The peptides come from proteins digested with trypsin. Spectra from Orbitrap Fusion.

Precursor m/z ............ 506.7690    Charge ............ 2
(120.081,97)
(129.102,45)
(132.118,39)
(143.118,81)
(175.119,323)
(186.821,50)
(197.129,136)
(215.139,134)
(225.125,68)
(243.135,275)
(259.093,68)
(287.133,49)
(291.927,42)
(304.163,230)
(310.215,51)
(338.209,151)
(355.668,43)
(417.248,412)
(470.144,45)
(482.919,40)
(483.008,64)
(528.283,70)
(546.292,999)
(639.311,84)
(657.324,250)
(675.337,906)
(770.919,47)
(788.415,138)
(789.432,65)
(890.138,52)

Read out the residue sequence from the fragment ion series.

Precursor m/z 506.7690 at 2+ works out to 1011.523 Da neutral mass.

The y series is read from the C-terminus and starts from water plus a proton (19.018):
y1 175.119: +156.101 = R
y2 304.163: +129.044 = E
y3 417.248: +113.085 = L/I
y4 546.292: +129.044 = E
y5 675.337: +129.045 = E
y6 788.415: +113.078 = L/I
Whole peptide (MH+) minus the last y ion: 224.12 = a gap that this step does not resolve

b series from the N-terminal end, starting value H+ (1.007):
b? 225.125: +224.118 = a gap that this step does not resolve
b? 338.209: +113.084 = L/I

Putting the steps together: <224.118>LEELER. This is not a full sequence. Read L as L or I.

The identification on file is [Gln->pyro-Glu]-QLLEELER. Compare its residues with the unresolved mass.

[Gln->pyro-Glu]-QL weighs 224.116, for the gap of 224.118.
Total: 1011.524 Da calculated, 1011.523 Da from the precursor.

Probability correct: 0.99
Marked peaks: 175.119 [y1] | 197.129 [a2] | 215.139 [internal LE-CO] | 225.125 [b2] | 243.135 [internal LE] | 259.093 [internal EE] | 287.133 [y2-NH3] | 304.163 [y2] | 310.215 [a3] | 338.209 [b3] | 417.248 [y3] | 528.283 [y4-H2O] | 546.292 [y4] | 657.324 [y5-H2O] | 675.337 [y5] | 788.415 [y6]